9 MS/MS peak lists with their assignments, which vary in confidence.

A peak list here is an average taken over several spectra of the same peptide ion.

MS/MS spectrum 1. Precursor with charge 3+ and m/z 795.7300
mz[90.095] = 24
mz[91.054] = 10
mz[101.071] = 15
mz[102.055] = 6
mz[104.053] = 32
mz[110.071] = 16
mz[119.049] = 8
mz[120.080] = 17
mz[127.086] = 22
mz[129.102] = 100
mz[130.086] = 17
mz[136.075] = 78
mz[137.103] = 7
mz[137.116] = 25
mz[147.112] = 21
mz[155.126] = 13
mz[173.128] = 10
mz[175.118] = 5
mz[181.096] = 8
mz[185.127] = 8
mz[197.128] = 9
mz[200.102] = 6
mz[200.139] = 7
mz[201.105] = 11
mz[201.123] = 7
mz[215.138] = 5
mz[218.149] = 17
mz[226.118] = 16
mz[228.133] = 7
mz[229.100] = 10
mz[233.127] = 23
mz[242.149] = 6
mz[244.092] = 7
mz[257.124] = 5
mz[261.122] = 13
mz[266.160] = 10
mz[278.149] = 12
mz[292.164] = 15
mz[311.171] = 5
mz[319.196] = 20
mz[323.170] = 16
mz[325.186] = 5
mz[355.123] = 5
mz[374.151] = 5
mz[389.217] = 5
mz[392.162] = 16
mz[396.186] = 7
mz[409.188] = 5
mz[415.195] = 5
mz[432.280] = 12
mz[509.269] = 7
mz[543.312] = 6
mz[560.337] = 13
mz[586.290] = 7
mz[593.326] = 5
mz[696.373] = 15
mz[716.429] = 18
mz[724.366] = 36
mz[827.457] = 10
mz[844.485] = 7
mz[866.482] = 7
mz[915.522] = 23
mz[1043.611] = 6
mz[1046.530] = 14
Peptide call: M[Oxidation]PYKGDN[Deamidated]IN[Deamidated]GAYKAQGVQLTAK (0.90)
Elemental formula: C104H165N27O35S
Ions assigned: 129.10 is y1-H2O, 136.08 is immonium Y, 104.05 is immonium M, 915.52 is y9, 147.11 is y1, 319.20 is y3, 716.43 is y7, 218.15 is y2, 130.09 is y1-NH3, 101.07 is immonium Q, 560.34 is y5, 432.28 is y4, 827.46 is y8-NH3, 181.10 is b2-CH4SO, 201.12 is y2-NH3, 844.49 is y8, 200.14 is y2-H2O, 244.09 is N[Deamidated]GA internal, 1043.61 is y10, 543.31 is y5-NH3, 389.22 is PYK internal, 257.12 is AQG internal

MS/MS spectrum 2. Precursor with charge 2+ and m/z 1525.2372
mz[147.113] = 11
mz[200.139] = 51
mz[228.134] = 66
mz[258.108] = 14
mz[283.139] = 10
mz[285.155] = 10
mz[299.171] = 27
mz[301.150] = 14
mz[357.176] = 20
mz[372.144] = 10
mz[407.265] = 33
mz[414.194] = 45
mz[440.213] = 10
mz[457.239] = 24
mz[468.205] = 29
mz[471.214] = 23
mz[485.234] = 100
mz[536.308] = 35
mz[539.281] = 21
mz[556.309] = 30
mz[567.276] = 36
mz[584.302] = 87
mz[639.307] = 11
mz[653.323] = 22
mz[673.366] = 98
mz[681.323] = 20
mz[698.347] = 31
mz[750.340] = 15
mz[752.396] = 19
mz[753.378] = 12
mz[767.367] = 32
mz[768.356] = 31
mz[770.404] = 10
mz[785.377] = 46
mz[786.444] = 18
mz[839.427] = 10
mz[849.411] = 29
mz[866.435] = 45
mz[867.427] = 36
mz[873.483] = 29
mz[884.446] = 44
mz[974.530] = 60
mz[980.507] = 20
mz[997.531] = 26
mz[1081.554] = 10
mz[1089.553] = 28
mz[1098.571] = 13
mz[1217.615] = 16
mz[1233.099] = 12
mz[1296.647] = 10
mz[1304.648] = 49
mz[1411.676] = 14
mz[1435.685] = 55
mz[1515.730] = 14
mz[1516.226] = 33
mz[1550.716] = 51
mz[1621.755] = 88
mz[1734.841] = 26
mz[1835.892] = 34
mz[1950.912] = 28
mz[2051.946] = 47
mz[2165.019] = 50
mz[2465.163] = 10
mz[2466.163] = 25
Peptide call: NIADAVN[Deamidated]SVLTDTIADMSQDTSIHEFIK (0.99)
Elemental formula: C130H209N33O49S; Source protein: Uncharacterized lipoprotein YajG (yajG, P0ADA5)
Ions assigned: 485.23 is b5, 673.37 is y5, 1621.76 is y14, 584.30 is b6, 228.13 is b2, 974.53 is y8, 1435.69 is y12, 200.14 is a2, 1550.72 is y13, 2165.02 is y19, 1304.65 is y11, 2051.95 is y18, 414.19 is b4, 567.28 is b6-NH3, 867.43 is b9-H2O, 536.31 is y4, 1835.89 is y16, 1516.23 is parent-H2O²⁺, 407.27 is y3, 768.36 is b8-H2O, 556.31 is a6, 873.48 is y7, 468.21 is b5-NH3, 1950.91 is y17, 1089.55 is y9, 299.17 is b3, 1734.84 is y15, 2466.16 is y22, 457.24 is a5, 357.18 is ADAV internal, 980.51 is b10-H2O, 681.32 is b7-H2O, 786.44 is y6, 1217.62 is y10, 1411.68 is y26²⁺, 258.11 is ADA internal, 147.11 is y1, 1081.55 is b11-H2O

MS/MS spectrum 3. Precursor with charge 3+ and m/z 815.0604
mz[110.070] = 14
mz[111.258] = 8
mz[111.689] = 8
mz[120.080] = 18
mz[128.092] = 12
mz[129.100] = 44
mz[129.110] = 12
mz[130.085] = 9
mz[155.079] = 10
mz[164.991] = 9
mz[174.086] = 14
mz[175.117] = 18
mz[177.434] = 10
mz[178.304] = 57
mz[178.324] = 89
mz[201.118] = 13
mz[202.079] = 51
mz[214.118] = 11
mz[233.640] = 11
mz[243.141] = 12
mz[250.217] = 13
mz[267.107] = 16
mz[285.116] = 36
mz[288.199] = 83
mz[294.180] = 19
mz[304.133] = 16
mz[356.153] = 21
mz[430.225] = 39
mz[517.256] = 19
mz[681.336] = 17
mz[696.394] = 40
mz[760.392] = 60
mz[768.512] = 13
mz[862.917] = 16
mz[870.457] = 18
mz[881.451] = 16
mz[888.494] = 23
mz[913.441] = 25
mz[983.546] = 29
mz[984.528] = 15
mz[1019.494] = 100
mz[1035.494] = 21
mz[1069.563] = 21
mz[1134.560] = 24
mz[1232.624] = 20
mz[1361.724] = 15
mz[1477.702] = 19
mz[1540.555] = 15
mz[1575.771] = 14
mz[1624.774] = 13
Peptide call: NSTAMLTTFN[Deamidated]EVNMKPIM[Oxidation]DLR (0.60) / NSTAMLTTFNEVN[Deamidated]MKPIM[Oxidation]DLR (0.40)
The peaks do not settle the modification site.
Source protein: Dihydrolipoyllysine-residue succinyltransferase component of 2-oxoglutarate dehydrogenase complex (sucB, P0AFG6)
Ions assigned for the first candidate: 1019.49 is y8, 288.20 is y2, 760.39 is y6, 202.08 is b2, 696.39 is y6-CH4SO, 285.12 is b3-H2O, 913.44 is y15²⁺, 888.49 is y7, 356.15 is b4-H2O, 1069.56 is y9-CH4SO, 1035.49 is y17²⁺, 1232.62 is y10, 175.12 is y1, 120.08 is immonium F, 870.46 is y7-H2O, 681.34 is y11²⁺, 304.13 is TAM internal, 862.92 is y14²⁺, 1361.72 is y11, 174.09 is a2, 129.11 is immonium R

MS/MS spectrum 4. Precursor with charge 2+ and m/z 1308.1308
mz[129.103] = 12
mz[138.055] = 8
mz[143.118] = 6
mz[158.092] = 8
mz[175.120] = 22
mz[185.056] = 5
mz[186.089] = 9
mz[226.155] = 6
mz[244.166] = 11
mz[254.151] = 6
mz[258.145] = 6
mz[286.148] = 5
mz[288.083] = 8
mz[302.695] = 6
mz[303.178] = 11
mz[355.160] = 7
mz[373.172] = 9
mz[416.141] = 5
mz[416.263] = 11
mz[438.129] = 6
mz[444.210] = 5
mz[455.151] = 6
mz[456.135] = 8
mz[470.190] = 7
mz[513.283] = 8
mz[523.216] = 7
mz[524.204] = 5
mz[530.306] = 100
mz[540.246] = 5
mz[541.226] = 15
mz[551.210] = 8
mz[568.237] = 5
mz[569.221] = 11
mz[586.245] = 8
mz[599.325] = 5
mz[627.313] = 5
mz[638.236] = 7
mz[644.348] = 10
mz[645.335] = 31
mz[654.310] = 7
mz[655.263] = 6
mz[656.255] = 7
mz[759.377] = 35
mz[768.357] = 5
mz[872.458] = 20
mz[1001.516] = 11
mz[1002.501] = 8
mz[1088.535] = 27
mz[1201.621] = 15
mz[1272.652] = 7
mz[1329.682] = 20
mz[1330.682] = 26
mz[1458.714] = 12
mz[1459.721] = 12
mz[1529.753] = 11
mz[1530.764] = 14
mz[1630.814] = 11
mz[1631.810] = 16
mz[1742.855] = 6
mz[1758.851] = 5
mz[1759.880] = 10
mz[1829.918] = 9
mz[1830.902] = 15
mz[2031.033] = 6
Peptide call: NAN[Deamidated]DGISLAQTAEGALSEINN[Deamidated]NLQR (0.75) / NAN[Deamidated]DGISLAQTAEGALSEIN[Deamidated]NNLQR (0.10)
The peaks do not settle the modification site.
Ions assigned for the first candidate: 530.31 is y4, 759.38 is y6, 645.34 is y5, 1088.54 is y9, 1330.68 is y12 iso1, 175.12 is y1, 872.46 is y7, 1329.68 is y12, 1631.81 is y15 iso1, 1830.90 is y17 iso1, 1201.62 is y10, 1530.76 is y14 iso1, 1459.72 is y13 iso1, 1458.71 is y13, 416.26 is y3, 1630.81 is y15, 569.22 is b6-NH3, 1001.52 is y8, 303.18 is y2, 1529.75 is y14, 1759.88 is y16 iso1, 373.17 is DGIS internal, 1829.92 is y17, 186.09 is b2, 288.08 is N[Deamidated]DG internal, 158.09 is a2, 456.14 is b5-NH3, 586.25 is b6, 513.28 is y4-NH3, 1272.65 is y11, 656.26 is b7-NH3, 655.26 is b7-H2O, 455.15 is b5-H2O, 258.15 is GIS internal, 416.14 is b4, 444.21 is SEIN internal, 1758.85 is y16, 568.24 is b6-H2O, 286.15 is y2-NH3, 768.36 is b8-H2O

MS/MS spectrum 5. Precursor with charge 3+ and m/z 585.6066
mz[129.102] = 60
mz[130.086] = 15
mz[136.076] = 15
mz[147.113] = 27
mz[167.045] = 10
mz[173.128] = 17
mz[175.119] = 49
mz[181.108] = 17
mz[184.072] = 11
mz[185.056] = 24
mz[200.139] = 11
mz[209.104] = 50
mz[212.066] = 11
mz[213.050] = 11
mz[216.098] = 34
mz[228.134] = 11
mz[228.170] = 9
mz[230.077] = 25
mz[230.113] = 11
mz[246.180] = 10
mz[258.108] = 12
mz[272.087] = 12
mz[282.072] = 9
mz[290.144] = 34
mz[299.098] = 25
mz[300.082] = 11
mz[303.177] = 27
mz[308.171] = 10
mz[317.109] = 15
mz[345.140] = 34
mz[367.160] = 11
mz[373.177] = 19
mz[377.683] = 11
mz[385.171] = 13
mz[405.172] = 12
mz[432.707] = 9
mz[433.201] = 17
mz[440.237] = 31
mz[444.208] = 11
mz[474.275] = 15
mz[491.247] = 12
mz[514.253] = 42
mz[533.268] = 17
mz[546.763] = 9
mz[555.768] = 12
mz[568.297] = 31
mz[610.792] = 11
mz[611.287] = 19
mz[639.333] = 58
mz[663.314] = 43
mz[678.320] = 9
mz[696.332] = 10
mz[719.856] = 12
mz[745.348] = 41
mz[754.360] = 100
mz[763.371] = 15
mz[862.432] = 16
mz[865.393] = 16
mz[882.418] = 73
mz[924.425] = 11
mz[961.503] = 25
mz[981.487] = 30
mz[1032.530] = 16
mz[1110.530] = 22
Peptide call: NN[Deamidated]SLSQEVQN[Deamidated]AQHQR (0.50) / N[Deamidated]NSLSQEVQN[Deamidated]AQHQR (0.50)
The peaks do not settle the modification site.
Source protein: Cell division protein ZapB (zapB, P0AF36)
Ions assigned for the first candidate: 754.36 is y6, 882.42 is y7, 639.33 is y5, 175.12 is y1, 663.31 is y11²⁺, 216.10 is SQ internal, 345.14 is SQE internal, 568.30 is y4, 440.24 is y3, 981.49 is y8, 303.18 is y2, 299.10 is b3-H2O, 230.08 is b2, 1110.53 is y9, 611.29 is y10-NH3²⁺, 433.20 is y7-NH3²⁺, 865.39 is y7-NH3, 763.37 is y13²⁺, 317.11 is b3, 491.25 is y8²⁺, 258.11 is QE internal, 719.86 is y12²⁺, 555.77 is y9²⁺, 213.05 is b2-NH3, 212.07 is b2-H2O, 300.08 is b3-NH3, 230.11 is QE-CO internal, 444.21 is SQEV internal, 200.14 is VQ-CO internal, 377.68 is y6²⁺, 610.79 is y10-H2O²⁺, 228.13 is VQ internal, 546.76 is y9-H2O²⁺

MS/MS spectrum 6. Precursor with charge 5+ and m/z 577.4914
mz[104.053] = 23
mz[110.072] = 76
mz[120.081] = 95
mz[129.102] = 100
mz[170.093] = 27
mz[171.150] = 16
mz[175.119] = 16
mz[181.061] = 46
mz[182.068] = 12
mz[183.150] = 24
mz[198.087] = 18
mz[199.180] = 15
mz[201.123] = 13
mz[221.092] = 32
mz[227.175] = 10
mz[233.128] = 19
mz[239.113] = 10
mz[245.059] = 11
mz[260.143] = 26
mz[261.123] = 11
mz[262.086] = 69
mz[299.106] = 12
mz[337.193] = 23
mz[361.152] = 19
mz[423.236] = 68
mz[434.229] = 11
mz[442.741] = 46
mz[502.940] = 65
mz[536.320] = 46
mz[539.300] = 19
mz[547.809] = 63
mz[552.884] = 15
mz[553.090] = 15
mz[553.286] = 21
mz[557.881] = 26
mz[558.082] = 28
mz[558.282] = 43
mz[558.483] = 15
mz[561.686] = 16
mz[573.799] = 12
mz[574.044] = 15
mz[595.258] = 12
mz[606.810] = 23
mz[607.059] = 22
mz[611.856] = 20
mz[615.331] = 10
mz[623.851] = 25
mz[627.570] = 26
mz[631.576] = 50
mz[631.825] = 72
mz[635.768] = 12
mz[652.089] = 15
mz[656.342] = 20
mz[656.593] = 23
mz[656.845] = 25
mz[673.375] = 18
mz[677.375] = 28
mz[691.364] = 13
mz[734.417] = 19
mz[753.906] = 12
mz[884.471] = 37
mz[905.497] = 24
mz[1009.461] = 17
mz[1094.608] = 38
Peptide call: NM[Oxidation]VVDTHDINDFIMKPLPNHLFTR (0.90)
Elemental formula: C128H199N35O37S2
Ions assigned: 120.08 is immonium F, 110.07 is immonium H, 262.09 is b2, 423.24 is y3, 547.81 is y9²⁺, 536.32 is y4, 442.74 is y7²⁺, 1094.61 is y9, 884.47 is y7, 677.38 is y11²⁺, 260.14 is MK internal, 337.19 is y5²⁺, 104.05 is immonium M, 611.86 is y10²⁺, 539.30 is y9-NH3²⁺, 361.15 is b3, 673.38 is y5, 198.09 is b2-CH4SO, 175.12 is y1, 635.77 is b11²⁺, 434.23 is y7-NH3²⁺, 245.06 is b2-NH3, 239.11 is TH internal

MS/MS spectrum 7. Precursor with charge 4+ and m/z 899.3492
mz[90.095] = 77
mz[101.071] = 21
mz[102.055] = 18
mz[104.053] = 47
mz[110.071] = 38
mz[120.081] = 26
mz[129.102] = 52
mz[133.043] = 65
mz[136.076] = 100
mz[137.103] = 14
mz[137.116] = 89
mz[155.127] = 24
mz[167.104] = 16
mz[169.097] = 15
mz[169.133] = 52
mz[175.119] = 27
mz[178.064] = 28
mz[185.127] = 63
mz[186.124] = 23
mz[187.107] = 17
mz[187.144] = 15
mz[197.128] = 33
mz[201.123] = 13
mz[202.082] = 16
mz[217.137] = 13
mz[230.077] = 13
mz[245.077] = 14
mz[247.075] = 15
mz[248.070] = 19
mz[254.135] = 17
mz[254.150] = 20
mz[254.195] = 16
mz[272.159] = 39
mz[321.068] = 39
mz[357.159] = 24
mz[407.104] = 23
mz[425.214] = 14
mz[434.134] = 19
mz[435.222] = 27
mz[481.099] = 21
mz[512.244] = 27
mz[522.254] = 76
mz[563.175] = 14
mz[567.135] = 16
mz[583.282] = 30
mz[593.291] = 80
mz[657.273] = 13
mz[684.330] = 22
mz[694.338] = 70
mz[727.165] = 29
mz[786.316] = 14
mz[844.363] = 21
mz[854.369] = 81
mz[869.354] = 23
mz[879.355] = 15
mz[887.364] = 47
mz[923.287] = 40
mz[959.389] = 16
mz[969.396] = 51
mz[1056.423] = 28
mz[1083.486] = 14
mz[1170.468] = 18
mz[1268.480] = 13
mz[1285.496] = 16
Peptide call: MSKCSADETPVC[Carbamidomethyl]C[Carbamidomethyl]CMDVGTIMDNSDC[Carbamidomethyl]TASYSR (0.60)
Ions assigned: 136.08 is immonium Y, 133.04 is immonium C(cam), 104.05 is immonium M, 583.28 is y5, 512.24 is y4, 175.12 is y1, 684.33 is y6, 844.36 is y7, 102.06 is immonium E, 959.39 is y8, 425.21 is y3

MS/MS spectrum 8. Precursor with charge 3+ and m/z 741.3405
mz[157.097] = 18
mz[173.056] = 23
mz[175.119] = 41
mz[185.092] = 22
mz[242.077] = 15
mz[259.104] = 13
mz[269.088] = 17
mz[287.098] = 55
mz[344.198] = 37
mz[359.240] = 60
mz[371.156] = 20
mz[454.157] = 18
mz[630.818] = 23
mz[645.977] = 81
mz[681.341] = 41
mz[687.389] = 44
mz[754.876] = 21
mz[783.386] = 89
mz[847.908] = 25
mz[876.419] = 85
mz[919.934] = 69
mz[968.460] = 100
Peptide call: N[Deamidated]GNPSGEGFTSGVTNN[Deamidated]GRDALR (0.95)
Elemental formula: C89H140N30O37; Source protein: Outer membrane porin C (ompC, P06996)
Ions assigned: 968.46 is y19²⁺, 783.39 is y15²⁺, 876.42 is y17²⁺, 645.98 is y19³⁺, 919.93 is y18²⁺, 359.24 is y3, 287.10 is b3, 687.39 is y6, 681.34 is y13²⁺, 175.12 is y1, 344.20 is y6²⁺, 847.91 is y16²⁺, 630.82 is y12²⁺, 173.06 is b2, 185.09 is PS internal, 754.88 is y14²⁺, 371.16 is PSGE internal, 157.10 is GV internal, 454.16 is b5-NH3, 269.09 is b3-H2O, 259.10 is a3

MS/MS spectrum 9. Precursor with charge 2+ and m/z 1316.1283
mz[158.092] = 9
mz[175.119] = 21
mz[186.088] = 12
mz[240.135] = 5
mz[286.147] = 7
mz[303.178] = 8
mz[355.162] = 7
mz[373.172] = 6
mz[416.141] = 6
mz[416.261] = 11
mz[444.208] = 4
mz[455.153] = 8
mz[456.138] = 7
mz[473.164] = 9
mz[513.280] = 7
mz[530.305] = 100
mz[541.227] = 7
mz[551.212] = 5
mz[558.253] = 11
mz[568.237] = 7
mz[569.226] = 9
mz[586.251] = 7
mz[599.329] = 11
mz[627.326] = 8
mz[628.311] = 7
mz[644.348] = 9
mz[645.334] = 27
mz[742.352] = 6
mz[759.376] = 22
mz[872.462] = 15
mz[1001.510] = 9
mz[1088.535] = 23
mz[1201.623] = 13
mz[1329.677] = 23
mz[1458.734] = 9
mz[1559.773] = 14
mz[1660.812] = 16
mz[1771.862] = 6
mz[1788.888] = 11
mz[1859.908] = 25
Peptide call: NAN[Deamidated]DGISVAQTTEGALSEINN[Deamidated]NLQR (0.70) / NAN[Deamidated]DGISVAQTTEGALSEIN[Deamidated]NNLQR (0.10) / NAN[Deamidated]DGISVAQTTEGALSEINNN[Deamidated]LQR (0.10)
The peaks do not settle the modification site.
Source protein: Flagellin (fliC, P04949)
Ions assigned for the first candidate: 530.31 is y4, 645.33 is y5, 1859.91 is y17, 1329.68 is y12, 1088.54 is y9, 759.38 is y6, 175.12 is y1, 1660.81 is y15, 872.46 is y7, 1559.77 is y14, 1201.62 is y10, 186.09 is b2, 558.25 is a6, 416.26 is y3, 1788.89 is y16, 1001.51 is y8, 1458.73 is y13, 569.23 is b6-NH3, 473.16 is b5, 158.09 is a2, 303.18 is y2, 455.15 is b5-H2O, 513.28 is y4-NH3, 586.25 is b6, 628.31 is y5-NH3, 286.15 is y2-NH3, 456.14 is b5-NH3, 568.24 is b6-H2O, 373.17 is DGIS internal, 1771.86 is y16-NH3, 416.14 is b4, 742.35 is y6-NH3, 444.21 is SEIN internal

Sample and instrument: Biological source: Escherichia coli. Fragmentation was carried out by HCD.